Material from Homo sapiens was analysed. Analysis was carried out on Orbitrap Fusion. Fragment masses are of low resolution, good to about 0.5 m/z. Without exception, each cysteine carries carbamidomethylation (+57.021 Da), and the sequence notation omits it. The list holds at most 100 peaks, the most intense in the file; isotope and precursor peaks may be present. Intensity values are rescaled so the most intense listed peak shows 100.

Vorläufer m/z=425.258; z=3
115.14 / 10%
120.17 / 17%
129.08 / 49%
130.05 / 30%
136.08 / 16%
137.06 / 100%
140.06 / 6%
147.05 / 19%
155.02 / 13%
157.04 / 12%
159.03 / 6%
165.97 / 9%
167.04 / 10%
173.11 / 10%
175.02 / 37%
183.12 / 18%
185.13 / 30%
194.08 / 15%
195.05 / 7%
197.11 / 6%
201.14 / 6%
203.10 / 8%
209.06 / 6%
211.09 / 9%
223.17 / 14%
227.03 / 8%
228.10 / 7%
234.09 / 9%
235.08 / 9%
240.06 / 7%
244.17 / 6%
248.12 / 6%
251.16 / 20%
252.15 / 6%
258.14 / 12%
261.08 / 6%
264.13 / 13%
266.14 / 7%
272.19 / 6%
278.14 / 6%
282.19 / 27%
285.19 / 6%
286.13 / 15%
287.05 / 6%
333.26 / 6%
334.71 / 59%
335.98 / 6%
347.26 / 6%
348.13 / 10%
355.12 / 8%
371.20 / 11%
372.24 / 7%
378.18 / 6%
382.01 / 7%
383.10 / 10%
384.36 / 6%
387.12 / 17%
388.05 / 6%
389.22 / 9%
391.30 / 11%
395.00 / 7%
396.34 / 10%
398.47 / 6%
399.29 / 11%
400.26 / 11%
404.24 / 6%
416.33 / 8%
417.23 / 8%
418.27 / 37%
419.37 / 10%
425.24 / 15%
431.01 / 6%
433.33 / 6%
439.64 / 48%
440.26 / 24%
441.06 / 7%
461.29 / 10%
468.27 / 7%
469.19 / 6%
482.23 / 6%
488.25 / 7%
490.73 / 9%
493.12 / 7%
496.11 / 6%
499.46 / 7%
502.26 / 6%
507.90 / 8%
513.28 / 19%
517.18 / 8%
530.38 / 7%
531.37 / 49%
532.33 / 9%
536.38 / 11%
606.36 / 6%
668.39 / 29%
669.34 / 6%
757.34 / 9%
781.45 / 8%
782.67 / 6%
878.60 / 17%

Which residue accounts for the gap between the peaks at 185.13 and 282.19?
The step is 97.06; proline (P) has residue mass 97.05 and matches it.

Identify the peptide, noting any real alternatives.
DSGK(+8)PLHIK(+8)PR(+10)
Confidence: very strong
Alternatives: none found

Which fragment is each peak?
- a2, 175.02
- y1, 185.13
- b2, 203.10
- y2-H2O, 264.13
- y2, 282.19
- y5²⁺, 334.71
- b4-H2O, 378.18
- y6²⁺, 391.30
- b4, 396.34
- y3, 418.27
- y3+i, 419.37
- y7²⁺, 439.64
- y8²⁺, 507.90
- y4, 531.37
- y4+i, 532.33
- y9²⁺ or b10-H2O²⁺, 536.38
- b6, 606.36
- y5, 668.39
- y5+i, 669.34
- y6, 781.45
- y7, 878.60

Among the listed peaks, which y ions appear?
y1, y2, y3, y4, y5, y6, y7 and y8.

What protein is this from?
Zinc finger CCCH domain-containing protein 3 (ZC3H3, Q8IXZ2), residues 937 to 947.